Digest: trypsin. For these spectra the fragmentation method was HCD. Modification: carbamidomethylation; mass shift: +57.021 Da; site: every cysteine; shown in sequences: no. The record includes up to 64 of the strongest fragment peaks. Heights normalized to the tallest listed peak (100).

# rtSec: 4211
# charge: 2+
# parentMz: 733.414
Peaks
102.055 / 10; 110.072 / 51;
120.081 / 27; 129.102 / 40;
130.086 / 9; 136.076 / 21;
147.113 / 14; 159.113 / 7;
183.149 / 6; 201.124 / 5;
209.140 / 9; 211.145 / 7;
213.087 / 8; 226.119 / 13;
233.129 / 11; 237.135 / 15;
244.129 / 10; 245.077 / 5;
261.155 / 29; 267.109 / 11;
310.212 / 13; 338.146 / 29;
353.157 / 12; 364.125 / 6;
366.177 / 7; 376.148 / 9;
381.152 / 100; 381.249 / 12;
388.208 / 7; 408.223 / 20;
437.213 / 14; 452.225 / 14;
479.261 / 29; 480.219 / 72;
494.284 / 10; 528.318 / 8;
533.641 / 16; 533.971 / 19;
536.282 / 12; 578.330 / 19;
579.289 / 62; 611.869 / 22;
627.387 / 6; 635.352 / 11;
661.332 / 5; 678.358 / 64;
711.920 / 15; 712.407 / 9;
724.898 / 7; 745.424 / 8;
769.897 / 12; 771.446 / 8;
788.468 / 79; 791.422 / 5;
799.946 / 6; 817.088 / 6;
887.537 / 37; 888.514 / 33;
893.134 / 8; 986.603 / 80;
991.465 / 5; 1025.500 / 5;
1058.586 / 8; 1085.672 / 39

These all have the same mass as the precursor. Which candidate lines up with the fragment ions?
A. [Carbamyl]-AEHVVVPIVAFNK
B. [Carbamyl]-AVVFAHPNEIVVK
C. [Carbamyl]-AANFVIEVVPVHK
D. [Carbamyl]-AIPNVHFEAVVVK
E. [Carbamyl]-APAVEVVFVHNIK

Option A: [Carbamyl]-AEHVVVPIVAFNK.

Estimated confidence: very strong, 99%
Fragment ions:
102.055 imm. E
110.072 imm. H
120.081 imm. F
129.102 y1-18
130.086 y1-17
147.113 y1
183.149 int(PI-28)
209.140 int(HV-28)
211.145 int(PI)
237.135 int(HV)
244.129 y2-17
261.155 y2
267.109 int(EH)
310.212 int(VPI)
353.157 a3
366.177 int(EHV)
381.152 b3
381.249 int(PIVA)
388.208 b7(2+)
408.223 y3
452.225 a4
479.261 y4
480.219 b4
494.284 b9(2+)
528.318 int(PIVAF)
578.330 y5
579.289 b5
611.869 y11(2+)
678.358 b6
724.898 parent-17(2+)
771.446 y7-17
788.468 y7
887.537 y8
986.603 y9
1085.672 y10